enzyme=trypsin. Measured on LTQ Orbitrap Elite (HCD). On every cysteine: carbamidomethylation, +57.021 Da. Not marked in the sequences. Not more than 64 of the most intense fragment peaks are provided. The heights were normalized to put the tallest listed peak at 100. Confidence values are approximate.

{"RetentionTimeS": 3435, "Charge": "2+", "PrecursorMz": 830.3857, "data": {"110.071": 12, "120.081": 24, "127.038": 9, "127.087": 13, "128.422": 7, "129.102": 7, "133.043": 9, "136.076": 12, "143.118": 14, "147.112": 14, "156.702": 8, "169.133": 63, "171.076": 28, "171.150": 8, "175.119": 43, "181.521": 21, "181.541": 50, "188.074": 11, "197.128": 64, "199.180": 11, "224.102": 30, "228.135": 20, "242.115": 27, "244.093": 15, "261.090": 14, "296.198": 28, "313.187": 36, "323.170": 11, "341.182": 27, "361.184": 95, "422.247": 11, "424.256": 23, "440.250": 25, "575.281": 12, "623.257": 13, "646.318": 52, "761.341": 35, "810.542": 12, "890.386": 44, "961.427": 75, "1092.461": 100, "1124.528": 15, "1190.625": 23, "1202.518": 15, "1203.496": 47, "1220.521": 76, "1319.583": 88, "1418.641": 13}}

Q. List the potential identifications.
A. GSPVVQMAEDAVDGER - 0.99

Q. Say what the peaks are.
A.
- internal PV-CO, 169.133
- y1, 175.119
- internal PV, 197.128
- b3-H2O, 224.102
- internal VQ, 228.135
- b3, 242.115
- internal PVV, 296.198
- a4, 313.187
- b4-H2O, 323.170
- b4, 341.182
- y3, 361.184
- internal PVVQ, 424.256
- b5, 440.250
- y5, 575.281
- y6, 646.318
- y7, 761.341
- y8, 890.386
- y9, 961.427
- y10, 1092.461
- y11-H2O, 1202.518
- y11-NH3, 1203.496
- y11, 1220.521
- y12, 1319.583
- y13, 1418.641